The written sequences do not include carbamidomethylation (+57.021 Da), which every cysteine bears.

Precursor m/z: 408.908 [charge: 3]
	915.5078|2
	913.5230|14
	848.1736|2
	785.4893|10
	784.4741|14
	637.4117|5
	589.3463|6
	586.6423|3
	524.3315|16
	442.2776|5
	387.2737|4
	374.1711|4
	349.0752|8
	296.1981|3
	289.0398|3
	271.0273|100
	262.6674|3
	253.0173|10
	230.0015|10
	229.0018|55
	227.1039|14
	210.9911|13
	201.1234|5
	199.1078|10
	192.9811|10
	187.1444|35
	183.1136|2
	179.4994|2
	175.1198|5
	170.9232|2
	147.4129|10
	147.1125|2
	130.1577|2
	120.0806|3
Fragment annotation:
175.1198 y1
387.2737 y3
524.3315 y4
262.6674 y4^2
637.4117 y5
784.4741 y6
913.5230 y7
187.1444 a2
374.1711 int PEF
120.0806 imm(F)
Potential peptides: {"TLPEFIHVLR": "firm"}
Modified residues: none
Molecular formula: C58H93N15O14
Calculated monoisotopic mass: 1223.7026 Da
Cleavages seen: 6 of 9
Measured neutral mass: 1223.702 Da

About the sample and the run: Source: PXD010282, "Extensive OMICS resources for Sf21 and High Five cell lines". Species in the dataset: Spodoptera frugiperda and Trichoplusia ni. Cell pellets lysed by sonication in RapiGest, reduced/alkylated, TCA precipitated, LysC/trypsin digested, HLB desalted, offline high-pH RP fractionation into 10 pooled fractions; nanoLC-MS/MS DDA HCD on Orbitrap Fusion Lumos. Sample conditions: strain: High Five; material: cells; extract: tryptic peptides, high pH reversed-phase prefractionated; method: MaxQuant Andromeda peak list, HCD FTMS. enzyme=trypsin. Processing: isotope clusters collapsed and converted to charge 1; other peaks left as measured.